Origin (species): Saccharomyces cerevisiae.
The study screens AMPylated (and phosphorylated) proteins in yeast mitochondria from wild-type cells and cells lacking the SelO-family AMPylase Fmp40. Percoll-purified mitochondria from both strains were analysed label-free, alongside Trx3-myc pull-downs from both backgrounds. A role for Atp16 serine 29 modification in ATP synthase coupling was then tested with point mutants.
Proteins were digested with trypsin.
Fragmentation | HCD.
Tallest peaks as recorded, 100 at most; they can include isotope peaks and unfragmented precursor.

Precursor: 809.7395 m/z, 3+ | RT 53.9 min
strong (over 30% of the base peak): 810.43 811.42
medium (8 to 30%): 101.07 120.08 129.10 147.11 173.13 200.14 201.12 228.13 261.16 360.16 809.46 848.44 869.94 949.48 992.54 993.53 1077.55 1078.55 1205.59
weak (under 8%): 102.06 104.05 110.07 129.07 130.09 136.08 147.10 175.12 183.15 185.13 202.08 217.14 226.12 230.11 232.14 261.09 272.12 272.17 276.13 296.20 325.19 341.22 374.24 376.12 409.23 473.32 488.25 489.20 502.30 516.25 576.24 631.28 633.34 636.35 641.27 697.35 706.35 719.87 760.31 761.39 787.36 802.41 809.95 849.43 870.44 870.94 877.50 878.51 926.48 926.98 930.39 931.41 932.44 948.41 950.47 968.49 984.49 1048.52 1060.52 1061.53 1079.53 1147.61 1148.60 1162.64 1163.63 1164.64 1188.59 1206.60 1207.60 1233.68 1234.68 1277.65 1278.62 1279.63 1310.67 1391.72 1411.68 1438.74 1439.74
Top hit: SLMEDIGGSVGAYSSSQGVEGIRK 90%
Mods: none
Elemental formula: C101H167N29O38S
Precursor error: +9.0 ppm
Explained intensity: 21%
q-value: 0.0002
From protein: Alanine aminotransferase, mitochondrial (ALT1, P52893)
Location: 209-232
Measured neutral mass: 2426.197 Da
Peak assignments: 101.07 (Imm-Q); 102.06 (Imm-E); 104.05 (Imm-M); 129.10 (y1-H2O); 130.09 (y1-NH3); 136.08 (Imm-Y); 147.11 (y1); 173.13 (a2); 200.14 (y3-NH3++); 201.12 (b2); 473.32 (y4); 576.24 (b5); 719.87 (y14++); 869.94 (y18++); 870.44 (y18++ isotope); 870.94 (y18++ 2nd isotope); 926.48 (y19++); 926.98 (y19++ isotope); 1048.52 (y21++); 1147.61 (y11); 1310.67 (y12); 1438.74 (y14); 1439.74 (y14 isotope)